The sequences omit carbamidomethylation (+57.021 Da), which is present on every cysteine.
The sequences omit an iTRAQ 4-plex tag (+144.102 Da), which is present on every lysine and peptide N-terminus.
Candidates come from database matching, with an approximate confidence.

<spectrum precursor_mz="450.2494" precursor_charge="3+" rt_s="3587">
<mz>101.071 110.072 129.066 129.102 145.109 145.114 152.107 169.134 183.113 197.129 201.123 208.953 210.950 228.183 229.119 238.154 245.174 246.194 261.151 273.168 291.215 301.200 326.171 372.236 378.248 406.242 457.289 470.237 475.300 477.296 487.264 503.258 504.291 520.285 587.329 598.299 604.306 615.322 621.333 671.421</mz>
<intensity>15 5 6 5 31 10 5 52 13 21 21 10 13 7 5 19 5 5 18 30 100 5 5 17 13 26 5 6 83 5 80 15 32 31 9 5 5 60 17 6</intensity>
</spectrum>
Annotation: 101.071 imm Q, 145.109 tag ion, 245.174 a1, 273.168 b1, 291.215 y1, 372.236 b2, 406.242 y2, 470.237 b3-NH3, 487.264 b3, 503.258 y3-NH3, 520.285 y3, 587.329 a4, 598.299 b4-NH3, 604.306 y4-NH3, 615.322 b4, 621.333 y4
Sequence: QVDQLTNDK
Confidence: 0.99
Modified residues: only the fixed ones | Calculated mass: 1347.7238 Da | Error: +1.9 ppm | Explained intensity: 55% | Bond coverage: 8 of 8 | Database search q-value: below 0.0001 | Protein match: Vimentin (Vim, P20152) | Organism: Mus musculus | Neutral mass: 1347.726 Da | Order taken from the database: none

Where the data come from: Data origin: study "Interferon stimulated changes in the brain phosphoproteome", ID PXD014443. Species of origin: Mus musculus. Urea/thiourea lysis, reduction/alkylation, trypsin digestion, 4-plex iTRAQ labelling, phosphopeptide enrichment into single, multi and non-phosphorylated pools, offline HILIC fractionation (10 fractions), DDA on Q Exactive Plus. Recorded for this sample: material: primary astrocytes; extract: singly phosphorylated peptides; fraction: 2. Proteolysis was carried out with trypsin.